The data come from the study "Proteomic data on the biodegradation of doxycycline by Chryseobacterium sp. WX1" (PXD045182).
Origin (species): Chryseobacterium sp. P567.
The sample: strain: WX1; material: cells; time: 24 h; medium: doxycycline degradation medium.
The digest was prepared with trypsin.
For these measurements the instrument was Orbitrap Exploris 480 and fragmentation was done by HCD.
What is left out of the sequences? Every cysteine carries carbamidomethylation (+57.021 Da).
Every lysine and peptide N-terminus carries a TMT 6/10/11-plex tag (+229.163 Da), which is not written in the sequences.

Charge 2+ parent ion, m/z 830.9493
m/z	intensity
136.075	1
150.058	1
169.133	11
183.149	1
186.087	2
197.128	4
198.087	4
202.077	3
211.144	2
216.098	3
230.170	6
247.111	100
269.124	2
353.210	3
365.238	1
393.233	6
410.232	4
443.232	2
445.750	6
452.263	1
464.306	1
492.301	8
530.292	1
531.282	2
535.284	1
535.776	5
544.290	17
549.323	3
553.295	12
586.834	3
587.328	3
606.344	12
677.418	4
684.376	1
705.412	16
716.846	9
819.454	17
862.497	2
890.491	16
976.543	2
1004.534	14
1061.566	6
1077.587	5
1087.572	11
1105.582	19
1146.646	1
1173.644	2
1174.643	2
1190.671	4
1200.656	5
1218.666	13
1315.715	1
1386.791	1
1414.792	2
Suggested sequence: YVGGVNANTLPVPM [0.99]
Modified residues: only the fixed ones; Chemical formula: C72[13C]4H122N17[15N]O21S; Calculated monoisotopic mass: 1659.8857 Da; Share of listed intensity explained: 78%; Cleavages seen: 13 of 13; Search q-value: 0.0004; Specificity: one end was not made by the enzyme
Fragment ions:
136.075: immonium Y
150.058: y1
169.133: PV-CO internal
183.149: LP-CO internal
186.087: NA internal
197.128: PV internal
198.087: NT-H2O internal
211.144: LP internal
216.098: NT internal
230.170: cleaved tag
247.111: y2
365.238: a1
393.233: b1
443.232: y4
464.306: a2
492.301: b2
549.323: b3
606.344: b4
677.418: a5
705.412: b5
819.454: b6
862.497: a7
890.491: b7
976.543: a8
1004.534: b8
1077.587: a9
1087.572: b9-H2O
1105.582: b9
1190.671: a10
1200.656: b10-H2O
1218.666: b10
1315.715: b11
1386.791: a12
1414.792: b12